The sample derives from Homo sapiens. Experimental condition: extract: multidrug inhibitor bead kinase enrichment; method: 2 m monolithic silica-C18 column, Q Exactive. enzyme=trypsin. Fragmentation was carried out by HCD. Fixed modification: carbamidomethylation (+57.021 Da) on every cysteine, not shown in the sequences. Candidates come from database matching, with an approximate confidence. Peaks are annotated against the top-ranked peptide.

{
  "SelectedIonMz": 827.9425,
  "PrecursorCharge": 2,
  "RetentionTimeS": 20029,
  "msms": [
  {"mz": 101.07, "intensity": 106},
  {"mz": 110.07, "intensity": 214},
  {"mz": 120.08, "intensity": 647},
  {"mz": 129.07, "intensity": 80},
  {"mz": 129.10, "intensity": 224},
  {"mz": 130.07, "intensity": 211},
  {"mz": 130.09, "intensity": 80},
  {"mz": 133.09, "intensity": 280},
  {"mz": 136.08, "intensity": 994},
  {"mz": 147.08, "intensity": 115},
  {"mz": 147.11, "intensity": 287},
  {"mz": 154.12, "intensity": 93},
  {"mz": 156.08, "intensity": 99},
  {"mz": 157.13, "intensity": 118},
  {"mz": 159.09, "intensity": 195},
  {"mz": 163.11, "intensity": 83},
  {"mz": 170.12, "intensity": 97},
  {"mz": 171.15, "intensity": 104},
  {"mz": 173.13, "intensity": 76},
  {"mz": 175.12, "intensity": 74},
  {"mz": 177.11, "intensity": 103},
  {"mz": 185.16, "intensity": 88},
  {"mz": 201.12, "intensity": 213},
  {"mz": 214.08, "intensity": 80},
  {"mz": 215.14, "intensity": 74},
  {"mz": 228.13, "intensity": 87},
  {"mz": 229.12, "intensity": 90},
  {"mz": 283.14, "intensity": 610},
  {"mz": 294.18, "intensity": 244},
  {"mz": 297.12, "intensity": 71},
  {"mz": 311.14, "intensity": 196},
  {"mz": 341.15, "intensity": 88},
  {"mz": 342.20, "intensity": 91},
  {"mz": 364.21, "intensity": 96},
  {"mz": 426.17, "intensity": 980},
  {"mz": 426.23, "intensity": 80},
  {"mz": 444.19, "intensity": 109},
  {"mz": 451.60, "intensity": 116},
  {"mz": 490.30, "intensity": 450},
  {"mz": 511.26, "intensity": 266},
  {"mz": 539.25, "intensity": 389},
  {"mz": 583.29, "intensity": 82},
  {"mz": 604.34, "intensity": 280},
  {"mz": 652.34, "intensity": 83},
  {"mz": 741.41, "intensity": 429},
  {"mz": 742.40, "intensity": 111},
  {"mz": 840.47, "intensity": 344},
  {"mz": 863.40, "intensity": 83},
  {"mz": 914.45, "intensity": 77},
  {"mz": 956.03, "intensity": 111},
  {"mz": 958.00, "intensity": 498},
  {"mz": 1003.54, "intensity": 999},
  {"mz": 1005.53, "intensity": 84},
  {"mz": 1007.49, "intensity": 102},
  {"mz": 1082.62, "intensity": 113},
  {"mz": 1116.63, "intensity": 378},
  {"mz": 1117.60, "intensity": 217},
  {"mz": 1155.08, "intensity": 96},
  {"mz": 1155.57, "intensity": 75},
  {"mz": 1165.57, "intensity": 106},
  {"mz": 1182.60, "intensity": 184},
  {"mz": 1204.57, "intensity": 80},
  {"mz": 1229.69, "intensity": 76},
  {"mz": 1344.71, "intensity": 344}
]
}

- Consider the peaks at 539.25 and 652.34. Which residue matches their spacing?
  Between the peaks lies a gap of 113.09, matching leucine or isoleucine (L/I), for which the residue mass is 113.08.

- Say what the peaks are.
  147.11: y1
294.18: y2
490.30: y4
604.34: y5
741.41: y6
840.47: y7
1003.54: y8
1116.63: y9
1229.69: y10
1344.71: y11
311.14: b2
426.17: b3
539.25: b4
652.34: b5
914.45: b7
1165.57: b9
583.29: b9²⁺
129.10: y1-H2O
130.09: y1-NH3
283.14: a2
511.26: a4
201.12: DL-CO internal
229.12: DL internal
342.20: DLI internal
110.07: Imm-H
120.08: Imm-F
136.08: Imm-Y

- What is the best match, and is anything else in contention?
  1) YFDLIYVHNPVFK, probability 0.99

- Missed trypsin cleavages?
  There are none.

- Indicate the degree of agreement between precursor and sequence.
  The calculated m/z comes out at 827.9350, for an error of +9.0 ppm.